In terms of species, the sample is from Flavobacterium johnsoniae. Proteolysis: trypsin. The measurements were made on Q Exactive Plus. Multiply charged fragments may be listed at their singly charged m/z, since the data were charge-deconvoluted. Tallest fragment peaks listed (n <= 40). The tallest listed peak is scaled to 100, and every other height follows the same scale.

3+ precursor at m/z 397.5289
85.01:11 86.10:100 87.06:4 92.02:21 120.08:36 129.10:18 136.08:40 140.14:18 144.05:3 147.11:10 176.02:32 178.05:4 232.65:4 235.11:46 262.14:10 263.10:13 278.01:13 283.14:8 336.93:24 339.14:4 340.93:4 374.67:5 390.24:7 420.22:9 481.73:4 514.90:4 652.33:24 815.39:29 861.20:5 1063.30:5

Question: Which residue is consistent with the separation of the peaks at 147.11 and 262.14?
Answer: For a gap of 115.03, the match is aspartate (D), with residue mass 115.03.

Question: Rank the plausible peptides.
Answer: IDFYFDKDK (secure)

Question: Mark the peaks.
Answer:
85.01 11 unassigned
86.10 100 L/I immonium
87.06 4 unassigned
92.02 21 unassigned
120.08 36 F immonium
129.10 18 y1-H2O
136.08 40 Y immonium
140.14 18 unassigned
144.05 3 unassigned
147.11 10 y1
176.02 32 unassigned
178.05 4 unassigned
232.65 4 unassigned
235.11 46 int(DF-CO)
262.14 10 y2
263.10 13 int(DF)
278.01 13 unassigned
283.14 8 unassigned
336.93 24 unassigned
339.14 4 unassigned
340.93 4 unassigned
374.67 5 unassigned
390.24 7 y3
420.22 9 unassigned
481.73 4 y7(2+)
514.90 4 unassigned
652.33 24 y5
815.39 29 y6
861.20 5 unassigned
1063.30 5 unassigned

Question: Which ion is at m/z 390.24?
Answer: The signal at m/z 390.24 corresponds to y3, namely the last 3 residues (KDK), charge 1+.

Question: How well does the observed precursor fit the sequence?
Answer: The theoretical m/z is 397.5291, which gives an error of -0.6 ppm.

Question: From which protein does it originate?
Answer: 5'-nucleotidase (SAMN05444388_104103, A0A1M6V6T4), residues 284 to 292; the same sequence is also encoded elsewhere (other genes: 1).

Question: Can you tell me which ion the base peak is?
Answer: m/z 86.10 is assigned as L/I immonium, that is, the immonium ion of leucine or isoleucine.